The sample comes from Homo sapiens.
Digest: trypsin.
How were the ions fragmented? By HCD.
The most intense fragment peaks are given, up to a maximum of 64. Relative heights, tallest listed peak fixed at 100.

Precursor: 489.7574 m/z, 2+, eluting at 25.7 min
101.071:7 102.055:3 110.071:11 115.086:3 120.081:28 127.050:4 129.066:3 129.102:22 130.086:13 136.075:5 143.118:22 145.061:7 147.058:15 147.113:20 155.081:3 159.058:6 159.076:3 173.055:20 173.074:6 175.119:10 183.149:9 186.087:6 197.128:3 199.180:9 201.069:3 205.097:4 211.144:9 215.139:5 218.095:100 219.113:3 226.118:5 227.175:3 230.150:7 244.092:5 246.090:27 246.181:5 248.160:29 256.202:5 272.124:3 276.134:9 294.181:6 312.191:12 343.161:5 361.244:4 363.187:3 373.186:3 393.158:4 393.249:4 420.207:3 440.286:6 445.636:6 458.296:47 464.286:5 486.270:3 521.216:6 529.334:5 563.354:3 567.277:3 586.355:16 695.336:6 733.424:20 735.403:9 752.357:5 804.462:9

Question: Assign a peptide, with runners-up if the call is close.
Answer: [Carbamyl]-MAFGAPLTK - high

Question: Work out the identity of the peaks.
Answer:
147.113 → y1
248.160 → y2
361.244 → y3
458.296 → y4
529.334 → y5
586.355 → y6
733.424 → y7
804.462 → y8
246.090 → b2
393.158 → b3
521.216 → b5
129.102 → y1-18
130.086 → y1-17
230.150 → y2-18
440.286 → y4-18
147.058 → a1
218.095 → a2
101.071 → int. GA-28
129.066 → int. GA
183.149 → int. PL-28
197.128 → int. LT-18
205.097 → int. FG
211.144 → int. PL
215.139 → int. LT
219.113 → int. AF
226.118 → int. GAP
276.134 → int. AFG
294.181 → int. PLT-18
312.191 → int. PLT
373.186 → int. FGAP
120.081 → imm(F)

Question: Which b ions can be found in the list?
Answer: b2, b3 and b5.